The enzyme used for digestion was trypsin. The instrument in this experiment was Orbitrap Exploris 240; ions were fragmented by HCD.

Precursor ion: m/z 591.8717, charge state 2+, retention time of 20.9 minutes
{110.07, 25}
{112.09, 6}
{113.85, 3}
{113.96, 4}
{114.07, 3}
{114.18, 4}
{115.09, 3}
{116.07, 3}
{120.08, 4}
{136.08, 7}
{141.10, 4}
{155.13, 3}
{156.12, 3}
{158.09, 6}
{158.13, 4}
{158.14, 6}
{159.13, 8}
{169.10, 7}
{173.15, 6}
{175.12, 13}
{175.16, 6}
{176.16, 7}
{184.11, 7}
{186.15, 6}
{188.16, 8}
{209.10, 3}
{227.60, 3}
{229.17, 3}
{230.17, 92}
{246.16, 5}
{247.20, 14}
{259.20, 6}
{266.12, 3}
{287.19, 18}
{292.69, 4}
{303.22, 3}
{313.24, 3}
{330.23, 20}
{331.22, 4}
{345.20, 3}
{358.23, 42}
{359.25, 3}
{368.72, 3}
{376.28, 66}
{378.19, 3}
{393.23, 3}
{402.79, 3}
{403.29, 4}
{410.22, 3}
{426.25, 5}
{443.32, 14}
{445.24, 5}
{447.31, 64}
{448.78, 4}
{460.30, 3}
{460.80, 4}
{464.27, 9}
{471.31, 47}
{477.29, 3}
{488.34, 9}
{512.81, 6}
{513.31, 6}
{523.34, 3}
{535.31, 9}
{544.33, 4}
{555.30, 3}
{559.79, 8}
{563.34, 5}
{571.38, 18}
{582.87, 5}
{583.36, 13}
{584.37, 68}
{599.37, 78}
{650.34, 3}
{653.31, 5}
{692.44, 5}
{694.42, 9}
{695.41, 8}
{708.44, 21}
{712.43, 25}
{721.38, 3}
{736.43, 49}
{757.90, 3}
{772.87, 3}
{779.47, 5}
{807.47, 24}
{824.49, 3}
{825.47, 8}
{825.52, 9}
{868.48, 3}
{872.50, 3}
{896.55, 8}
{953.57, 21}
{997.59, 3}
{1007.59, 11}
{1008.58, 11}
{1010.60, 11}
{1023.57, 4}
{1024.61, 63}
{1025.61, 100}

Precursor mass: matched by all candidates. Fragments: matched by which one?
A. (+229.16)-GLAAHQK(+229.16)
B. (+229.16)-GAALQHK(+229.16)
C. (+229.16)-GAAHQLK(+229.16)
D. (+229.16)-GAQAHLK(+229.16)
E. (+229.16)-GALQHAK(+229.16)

Option E. b and y ions matched: 7 for A, 7 for B, 7 for C, 7 for D and 14 for E.

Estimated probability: 99%
Ion assignments: 230.17 (cleaved tag) | 599.37 (b4+) | 584.37 (y3+) | 376.28 (y1+) | 447.31 (y2+) | 736.43 (b5+) | 471.31 (b3+) | 358.23 (b2+) | 712.43 (y4+) | 110.07 (imm H) | 807.47 (b6+) | 708.44 (a5+) | 330.23 (a2+) | 287.19 (b1+) | 571.38 (a4+) | 443.32 (a3+) | 583.36 (precursor-NH3++) | 825.52 (y5+) | 694.42 (y4-H2O+) | 695.41 (y4-NH3+) | 896.55 (y6+) | 259.20 (a1+) | 779.47 (a6+) | 582.87 (precursor-H2O++) | 448.78 (y6++) | 368.72 (b5++) | 209.10 (internal HA) | 359.25 (y1-NH3+) | 266.12 (internal QH)